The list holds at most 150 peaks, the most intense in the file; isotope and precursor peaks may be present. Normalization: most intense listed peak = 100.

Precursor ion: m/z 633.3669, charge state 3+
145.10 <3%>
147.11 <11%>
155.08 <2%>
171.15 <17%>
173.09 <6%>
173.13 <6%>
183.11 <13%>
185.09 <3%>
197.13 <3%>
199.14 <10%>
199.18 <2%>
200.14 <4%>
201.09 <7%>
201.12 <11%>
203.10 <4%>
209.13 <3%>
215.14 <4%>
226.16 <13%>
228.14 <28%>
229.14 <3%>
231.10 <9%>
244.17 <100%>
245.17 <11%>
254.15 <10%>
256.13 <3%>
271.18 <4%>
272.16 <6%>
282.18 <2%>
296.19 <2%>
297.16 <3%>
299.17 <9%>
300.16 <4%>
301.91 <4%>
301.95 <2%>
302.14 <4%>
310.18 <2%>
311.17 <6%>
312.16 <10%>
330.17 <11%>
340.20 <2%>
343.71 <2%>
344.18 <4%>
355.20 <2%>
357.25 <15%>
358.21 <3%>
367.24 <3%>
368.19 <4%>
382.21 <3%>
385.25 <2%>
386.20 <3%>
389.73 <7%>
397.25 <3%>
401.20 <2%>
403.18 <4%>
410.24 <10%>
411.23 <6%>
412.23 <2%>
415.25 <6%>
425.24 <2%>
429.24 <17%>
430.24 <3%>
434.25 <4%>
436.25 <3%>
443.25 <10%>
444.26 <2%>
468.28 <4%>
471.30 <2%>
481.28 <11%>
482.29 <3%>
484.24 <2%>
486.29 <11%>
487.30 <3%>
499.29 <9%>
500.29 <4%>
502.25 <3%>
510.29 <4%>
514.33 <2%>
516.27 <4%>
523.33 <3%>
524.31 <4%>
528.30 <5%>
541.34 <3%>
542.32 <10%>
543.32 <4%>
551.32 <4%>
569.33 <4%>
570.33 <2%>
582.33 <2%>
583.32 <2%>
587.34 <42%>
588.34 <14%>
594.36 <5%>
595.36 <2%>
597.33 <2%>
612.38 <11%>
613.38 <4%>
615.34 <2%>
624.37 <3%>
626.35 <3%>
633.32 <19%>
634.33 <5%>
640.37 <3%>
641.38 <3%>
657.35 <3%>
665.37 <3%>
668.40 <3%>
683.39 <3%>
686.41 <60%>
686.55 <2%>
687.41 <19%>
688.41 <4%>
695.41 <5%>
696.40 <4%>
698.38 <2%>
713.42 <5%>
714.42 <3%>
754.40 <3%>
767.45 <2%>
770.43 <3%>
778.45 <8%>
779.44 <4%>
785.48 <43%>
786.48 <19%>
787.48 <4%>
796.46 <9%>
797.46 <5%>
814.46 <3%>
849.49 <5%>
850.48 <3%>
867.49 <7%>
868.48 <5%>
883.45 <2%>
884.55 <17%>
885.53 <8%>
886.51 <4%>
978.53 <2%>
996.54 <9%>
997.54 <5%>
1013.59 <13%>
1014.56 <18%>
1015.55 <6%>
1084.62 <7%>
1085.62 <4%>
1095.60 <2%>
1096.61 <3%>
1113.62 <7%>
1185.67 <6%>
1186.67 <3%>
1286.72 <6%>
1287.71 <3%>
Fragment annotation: 145.10 = int TA-CO; 147.11 = y1; 155.08 = int TA-H2O; 171.15 = int VV-CO; 173.09 = int TA; 173.13 = int SL-CO; 183.11 = int SL-H2O; 185.09 = int TT-H2O; 197.13 = int LT-H2O; 199.14 = int VV; 200.14 = a3; 201.09 = int AE; 201.12 = int SL; 203.10 = int TT; 215.14 = int LT; 226.16 = y2-H2O; 228.14 = b3; 229.14 = b3 M+1; 231.10 = int TE; 244.17 = y2; 245.17 = y2 M+1; 254.15 = int ASL-H2O; 271.18 = a4; 272.16 = int ASL; 299.17 = b4; 300.16 = int AEV; 302.14 = int TAE; 312.16 = int VTE-H2O; 330.17 = int VTE; 343.71 = y6 2+; 344.18 = int TEI; 357.25 = y3; 358.21 = a5; 368.19 = b5-H2O; 385.25 = int ASLL; 386.20 = b5; 401.20 = int TAEV; 403.18 = int TTAE; 415.25 = int SLLT; 429.24 = int VVTE; 430.24 = int VVTE M+1; 443.25 = int VTEI; 444.26 = int VTEI M+1; 468.28 = y4-H2O; 481.28 = b6-H2O; 486.29 = y4; 487.30 = y4 M+1; 499.29 = b6; 500.29 = b6 M+1; 569.33 = y5-H2O; 587.34 = y5; 588.34 = y5 M+1; 594.36 = b7-H2O; 595.36 = b7-H2O M+1; 612.38 = b7; 613.38 = b7 M+1; 668.40 = y6-H2O; 686.41 = y6; 687.41 = y6 M+1; 695.41 = b8-H2O; 713.42 = b8; 714.42 = b8 M+1; 785.48 = y7; 786.48 = y7 M+1; 787.48 = y7 M+2; 796.46 = b9-H2O; 797.46 = b9-H2O M+1; 867.49 = b10-H2O; 884.55 = y8; 996.54 = b11-H2O; 997.54 = b11-H2O M+1; 1013.59 = y9; 1084.62 = y10; 1085.62 = a12; 1095.60 = b12-H2O; 1096.61 = b12-H2O M+1; 1113.62 = b12; 1185.67 = y11; 1186.67 = y11 M+1; 1286.72 = y12
Candidates:
#1 AGVASLLTTAEVVVTEIPK | 0.99
Modified residues: none | Theoretical neutral mass: 1897.0772 Da | Precursor error: +0.9 ppm | Bonds covered: 16 of 18 | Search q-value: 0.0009 | Taxon: Homo sapiens | Residues whose order the peaks leave open: A1-V3

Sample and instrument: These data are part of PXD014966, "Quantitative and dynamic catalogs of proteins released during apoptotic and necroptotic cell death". The sample material stems from Homo sapiens. The sample: time: 7 h; method: label-free. Digestion: trypsin. Fragmentation by HCD.